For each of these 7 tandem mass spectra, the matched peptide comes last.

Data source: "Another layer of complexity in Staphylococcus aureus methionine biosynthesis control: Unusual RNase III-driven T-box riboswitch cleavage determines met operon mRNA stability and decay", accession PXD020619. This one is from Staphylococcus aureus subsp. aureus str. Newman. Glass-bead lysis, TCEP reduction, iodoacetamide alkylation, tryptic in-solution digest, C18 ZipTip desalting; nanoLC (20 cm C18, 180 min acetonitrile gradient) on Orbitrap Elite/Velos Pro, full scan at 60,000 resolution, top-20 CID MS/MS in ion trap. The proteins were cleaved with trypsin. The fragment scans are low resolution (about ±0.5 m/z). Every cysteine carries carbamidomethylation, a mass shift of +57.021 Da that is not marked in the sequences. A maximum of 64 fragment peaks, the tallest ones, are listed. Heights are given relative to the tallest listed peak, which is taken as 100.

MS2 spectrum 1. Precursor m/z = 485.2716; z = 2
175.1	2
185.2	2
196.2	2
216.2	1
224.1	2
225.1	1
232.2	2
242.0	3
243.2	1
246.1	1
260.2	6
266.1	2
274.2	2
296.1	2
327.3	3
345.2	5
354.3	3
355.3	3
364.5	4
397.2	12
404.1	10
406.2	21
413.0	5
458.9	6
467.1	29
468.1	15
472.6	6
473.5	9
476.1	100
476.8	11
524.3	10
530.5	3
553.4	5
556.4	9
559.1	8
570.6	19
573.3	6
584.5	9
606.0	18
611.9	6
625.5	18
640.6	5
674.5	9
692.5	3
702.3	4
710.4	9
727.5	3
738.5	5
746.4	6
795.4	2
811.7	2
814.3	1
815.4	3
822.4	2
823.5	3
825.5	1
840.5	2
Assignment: EISDKHIK
Estimated probability: 99%
Elemental formula: C42H72N12O14; Cleavages seen: 3 of 7; Protein: Uncharacterized protein (NWMN_1932, A0A0H3K9N5); Measured neutral mass: 968.529 Da
Peak labels:
476.1,p-H2O++
397.2,y3
710.4,b6
573.3,b5
260.2,y2
692.5,b6-H2O
727.5,y6
795.4,a7
822.4,y7-H2O

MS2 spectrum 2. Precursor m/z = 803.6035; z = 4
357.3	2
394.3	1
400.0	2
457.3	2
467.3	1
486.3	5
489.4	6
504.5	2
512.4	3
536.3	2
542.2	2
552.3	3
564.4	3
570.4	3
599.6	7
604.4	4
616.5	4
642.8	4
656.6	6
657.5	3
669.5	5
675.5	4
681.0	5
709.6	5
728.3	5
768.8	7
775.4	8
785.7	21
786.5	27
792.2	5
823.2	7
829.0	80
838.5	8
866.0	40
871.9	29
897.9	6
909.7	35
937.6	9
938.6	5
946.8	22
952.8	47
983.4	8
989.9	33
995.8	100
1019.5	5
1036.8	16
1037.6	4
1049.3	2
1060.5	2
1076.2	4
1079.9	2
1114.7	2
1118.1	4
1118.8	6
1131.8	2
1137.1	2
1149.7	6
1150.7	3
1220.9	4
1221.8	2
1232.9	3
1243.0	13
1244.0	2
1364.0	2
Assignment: NLEELEPNNYLDHVNDDEETNHTEAEK
Estimated probability: 90%
Elemental formula: C133H199N37O56; Cleavages seen: 7 of 26; Protein: Lysostaphin resistance protein A (lyrA, A0A0H3KA40); Measured neutral mass: 3210.385 Da
Peak labels:
995.8,y25+++
829.0,y21+++
952.8,y24+++
909.7,y23+++
871.9,y22+++
1243.0,y21++
897.9,b15++
728.3,b6
486.3,b4
357.3,b3
1137.1,y19++

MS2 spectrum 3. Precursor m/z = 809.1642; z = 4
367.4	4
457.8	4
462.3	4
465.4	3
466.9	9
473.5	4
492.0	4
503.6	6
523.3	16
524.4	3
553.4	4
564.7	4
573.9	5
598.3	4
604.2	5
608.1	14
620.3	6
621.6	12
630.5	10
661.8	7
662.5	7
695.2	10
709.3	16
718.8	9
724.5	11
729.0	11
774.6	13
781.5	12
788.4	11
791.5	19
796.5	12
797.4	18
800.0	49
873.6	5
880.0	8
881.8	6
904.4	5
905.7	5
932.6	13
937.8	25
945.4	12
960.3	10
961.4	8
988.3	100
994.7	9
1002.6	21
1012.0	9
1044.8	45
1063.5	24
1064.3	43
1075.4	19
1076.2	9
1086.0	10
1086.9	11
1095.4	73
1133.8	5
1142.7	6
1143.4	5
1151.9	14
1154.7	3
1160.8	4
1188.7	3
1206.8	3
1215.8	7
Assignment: M[Oxidation]KDTQLAQITLTDDSTGAIANPIHLSTAYK
Estimated probability: 90%
Elemental formula: C139H229N37O49S; Cleavages seen: 11 of 29; Protein: homocysteine desulfhydrase (NWMN_0351, A0A0H3KEB2); Measured neutral mass: 3232.628 Da
Peak labels:
988.3,y19++
1095.4,y21++
1044.8,y20++
937.8,y18++
523.3,b9++
608.1,y11++
1151.9,y22++ or b22++
932.6,y8
630.5,b11++
466.9,b8++ or y8++
880.0,y17++
1215.8,y23++
620.3,b5
573.9,b10++
492.0,b4
367.4,b6++

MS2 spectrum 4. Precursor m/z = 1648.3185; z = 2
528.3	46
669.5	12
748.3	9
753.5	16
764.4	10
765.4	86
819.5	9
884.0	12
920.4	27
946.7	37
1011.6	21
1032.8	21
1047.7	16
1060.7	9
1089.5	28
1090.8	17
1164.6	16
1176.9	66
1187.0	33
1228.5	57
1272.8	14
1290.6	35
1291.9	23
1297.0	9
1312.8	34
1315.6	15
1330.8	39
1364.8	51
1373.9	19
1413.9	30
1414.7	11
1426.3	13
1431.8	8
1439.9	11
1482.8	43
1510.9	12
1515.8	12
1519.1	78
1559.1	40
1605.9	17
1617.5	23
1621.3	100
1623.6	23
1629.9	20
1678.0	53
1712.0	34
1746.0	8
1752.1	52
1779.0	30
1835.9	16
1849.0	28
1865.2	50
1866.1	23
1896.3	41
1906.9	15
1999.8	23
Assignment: DESLAQQLFDFHNMTGATLSPIDSYLLLR
Estimated probability: 90%
Elemental formula: C147H227N37O47S; Cleavages seen: 7 of 28; Protein: homocysteine desulfhydrase (NWMN_0351, A0A0H3KEB2); Measured neutral mass: 3294.622 Da
Peak labels:
1519.1,y14
1176.9,y10
1865.2,y17
1482.8,y26++
1413.9,b12-H2O
1866.1,y17 M+1
1032.8,b9
1373.9,y12-NH3
1272.8,y11-NH3
1426.3,y25++
764.4,y6
1060.7,b19++
1431.8,b12

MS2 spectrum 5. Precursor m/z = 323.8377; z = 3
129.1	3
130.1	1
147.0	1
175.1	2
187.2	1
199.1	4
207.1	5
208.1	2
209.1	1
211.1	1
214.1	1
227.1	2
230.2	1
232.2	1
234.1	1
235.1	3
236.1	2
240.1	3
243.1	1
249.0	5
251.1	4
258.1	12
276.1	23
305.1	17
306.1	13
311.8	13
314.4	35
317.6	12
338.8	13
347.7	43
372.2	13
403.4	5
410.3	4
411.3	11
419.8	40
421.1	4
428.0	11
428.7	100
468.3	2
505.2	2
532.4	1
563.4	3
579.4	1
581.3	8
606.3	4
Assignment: ILHTNDEK
Estimated probability: 99%
Elemental formula: C41H68N12O15; Cleavages seen: 5 of 7; Measured neutral mass: 968.491 Da
Peak labels:
428.7,y7++
347.7,b6++
419.8,y7-H2O++
276.1,y2
338.8,b6-H2O++
372.2,y6++
258.1,y2-H2O
199.1,a2
606.3,y5
129.1,y1-H2O
505.2,y4
227.1,b2

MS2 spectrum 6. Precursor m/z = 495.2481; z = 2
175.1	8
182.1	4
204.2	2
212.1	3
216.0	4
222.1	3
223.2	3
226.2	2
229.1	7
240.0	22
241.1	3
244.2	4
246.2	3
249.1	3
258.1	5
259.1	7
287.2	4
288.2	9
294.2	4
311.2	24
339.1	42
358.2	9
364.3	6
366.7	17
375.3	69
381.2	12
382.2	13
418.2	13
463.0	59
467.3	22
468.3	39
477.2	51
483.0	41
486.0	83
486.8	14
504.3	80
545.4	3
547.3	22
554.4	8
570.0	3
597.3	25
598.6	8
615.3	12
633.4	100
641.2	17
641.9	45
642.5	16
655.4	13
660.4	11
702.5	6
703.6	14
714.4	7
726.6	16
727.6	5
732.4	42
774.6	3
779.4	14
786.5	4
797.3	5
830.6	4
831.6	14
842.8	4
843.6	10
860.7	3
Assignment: EQVEESIR
Estimated probability: 99%
Elemental formula: C40H68N12O17; Cleavages seen: 6 of 7; Protein: Pyrroline-5-carboxylate reductase (proC, Q99TZ0); Measured neutral mass: 988.482 Da
Peak labels:
633.4,y5
486.0,p-H2O++
504.3,y4
375.3,y3
339.1,b3-H2O
732.4,y6
468.3,b4-H2O
597.3,b5-H2O
366.7,y6++
615.3,b5
288.2,y2
358.2,y3-NH3
175.1,y1
714.4,y6-H2O
258.1,b2
797.3,b7-H2O

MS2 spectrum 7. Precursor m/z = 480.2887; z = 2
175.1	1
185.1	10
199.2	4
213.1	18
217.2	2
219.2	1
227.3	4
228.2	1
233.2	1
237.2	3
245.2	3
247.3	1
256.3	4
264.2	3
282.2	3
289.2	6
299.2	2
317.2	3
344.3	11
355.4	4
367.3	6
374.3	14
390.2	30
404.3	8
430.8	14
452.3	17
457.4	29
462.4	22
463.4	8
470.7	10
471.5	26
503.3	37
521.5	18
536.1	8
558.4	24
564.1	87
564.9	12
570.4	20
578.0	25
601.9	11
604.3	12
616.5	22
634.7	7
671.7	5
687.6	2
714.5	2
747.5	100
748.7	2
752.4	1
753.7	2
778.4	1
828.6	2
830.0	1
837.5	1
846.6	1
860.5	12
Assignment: LVMLLTNR
Estimated probability: 99%
Elemental formula: C42H78N12O11S; Cleavages seen: 5 of 7; Protein: Aspartate--tRNA ligase (aspS, A6QHH2); Measured neutral mass: 958.563 Da
Peak labels:
747.5,y6
503.3,y4
390.2,y3
457.4,b4
471.5,p-H2O++
616.5,y5
570.4,b5
213.1,b2
374.3,y6++
344.3,b3
185.1,a2
289.2,y2
671.7,b6
748.7,y6 M+1